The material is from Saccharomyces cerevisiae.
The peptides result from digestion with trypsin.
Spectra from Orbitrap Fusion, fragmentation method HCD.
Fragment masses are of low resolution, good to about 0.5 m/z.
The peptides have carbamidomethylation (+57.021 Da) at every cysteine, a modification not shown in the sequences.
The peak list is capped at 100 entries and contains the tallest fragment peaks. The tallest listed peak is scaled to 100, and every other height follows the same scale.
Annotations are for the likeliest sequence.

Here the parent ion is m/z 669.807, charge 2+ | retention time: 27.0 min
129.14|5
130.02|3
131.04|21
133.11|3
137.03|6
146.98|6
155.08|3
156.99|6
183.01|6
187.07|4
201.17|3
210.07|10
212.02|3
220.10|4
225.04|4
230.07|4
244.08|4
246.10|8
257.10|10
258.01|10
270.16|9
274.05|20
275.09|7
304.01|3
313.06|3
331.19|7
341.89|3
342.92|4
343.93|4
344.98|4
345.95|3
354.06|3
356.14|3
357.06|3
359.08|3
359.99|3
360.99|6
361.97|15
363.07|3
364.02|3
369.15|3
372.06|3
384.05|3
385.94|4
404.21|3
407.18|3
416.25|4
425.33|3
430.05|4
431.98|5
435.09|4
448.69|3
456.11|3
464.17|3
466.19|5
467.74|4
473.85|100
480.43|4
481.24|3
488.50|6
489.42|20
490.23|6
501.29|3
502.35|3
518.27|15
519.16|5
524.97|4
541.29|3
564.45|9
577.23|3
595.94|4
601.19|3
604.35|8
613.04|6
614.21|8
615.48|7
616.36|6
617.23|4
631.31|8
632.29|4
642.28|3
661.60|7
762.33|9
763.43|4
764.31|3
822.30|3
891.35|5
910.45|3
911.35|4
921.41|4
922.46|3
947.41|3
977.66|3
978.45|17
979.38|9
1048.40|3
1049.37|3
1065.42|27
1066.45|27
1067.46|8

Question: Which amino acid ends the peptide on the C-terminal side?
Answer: That is lysine (K).

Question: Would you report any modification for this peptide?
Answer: No, none.

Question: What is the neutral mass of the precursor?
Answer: Mass (neutral) 1337.599 Da, computed as (m/z − 1.00728) × 2.

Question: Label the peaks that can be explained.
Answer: 146.98 [y1 +K], 275.09 [y2 +Q], 404.21 [y3 +E], 518.27 [y4 +N], 631.31 [y5 +I], 762.33 [y6 +M], 891.35 [y7 +E], 978.45 [y8 +S], 1065.42 [y9 +S], 274.05 [b2 +IC], 577.23 [b5 +SSE], 257.10 [y2-18], 614.21 [y5-17], 1048.40 [y9-17], 604.35 [y10-18^2+], 430.05 [b4-18], 246.10 [a2], 519.16 [y4 isotope], 632.29 [y5 isotope], 763.43 [y6 isotope], 979.38 [y8 isotope]

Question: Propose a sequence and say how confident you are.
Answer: {"ICSSEMINEQK": "almost certain"}

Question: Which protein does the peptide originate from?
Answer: Mediator of RNA polymerase II transcription subunit 14 (RGR1, P19263), residues 717 to 727.

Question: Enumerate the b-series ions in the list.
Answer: b2 and b5.

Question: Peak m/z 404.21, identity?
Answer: m/z 404.21 is identified as y3, representing the last 3 residues (EQK), charge 1+.

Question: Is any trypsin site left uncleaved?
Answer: No missed cleavages.